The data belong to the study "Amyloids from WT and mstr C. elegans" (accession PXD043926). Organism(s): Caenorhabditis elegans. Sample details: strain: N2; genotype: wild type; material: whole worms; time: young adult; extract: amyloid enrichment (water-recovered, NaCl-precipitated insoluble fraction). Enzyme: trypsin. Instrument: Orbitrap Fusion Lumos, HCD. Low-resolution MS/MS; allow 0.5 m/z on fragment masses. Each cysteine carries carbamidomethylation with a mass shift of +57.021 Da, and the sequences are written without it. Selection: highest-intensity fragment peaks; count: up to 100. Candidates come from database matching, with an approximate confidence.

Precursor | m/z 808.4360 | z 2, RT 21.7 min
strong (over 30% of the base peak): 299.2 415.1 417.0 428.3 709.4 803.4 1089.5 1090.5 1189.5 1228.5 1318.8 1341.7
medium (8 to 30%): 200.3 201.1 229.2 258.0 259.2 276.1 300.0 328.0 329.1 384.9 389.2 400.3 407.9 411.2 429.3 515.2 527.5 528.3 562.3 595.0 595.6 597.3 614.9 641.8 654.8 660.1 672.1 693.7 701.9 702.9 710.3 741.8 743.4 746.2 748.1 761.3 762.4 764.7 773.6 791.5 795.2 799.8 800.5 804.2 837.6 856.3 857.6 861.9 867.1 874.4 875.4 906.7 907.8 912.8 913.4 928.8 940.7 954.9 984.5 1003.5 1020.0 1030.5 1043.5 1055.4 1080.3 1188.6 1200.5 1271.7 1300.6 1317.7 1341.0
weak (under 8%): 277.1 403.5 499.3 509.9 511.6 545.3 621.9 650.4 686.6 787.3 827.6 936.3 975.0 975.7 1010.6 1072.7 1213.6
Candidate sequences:
1. AQVEVSQIRSEIEK, confident
Modifications: none
Elemental formula: C68H118N20O25
Matched intensity: 20%
Bond coverage: 7 of 13
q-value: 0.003
Organism: Caenorhabditis elegans
Observed mass: 1614.857 Da
Labelled peaks: 276.1 y2 | 299.2 b3 | 389.2 y3 | 400.3 a4 | 411.2 b4-NH3 | 428.3 b4 | 429.3 b4 13C | 499.3 a5 | 545.3 y9++ | 595.0 y10++ | 597.3 b6-NH3 | 650.4 y11-H2O++ | 761.3 y6 | 874.4 y7 | 984.5 y8-H2O | 1089.5 y9 | 1188.6 y10 | 1300.6 y11-NH3 | 1317.7 y11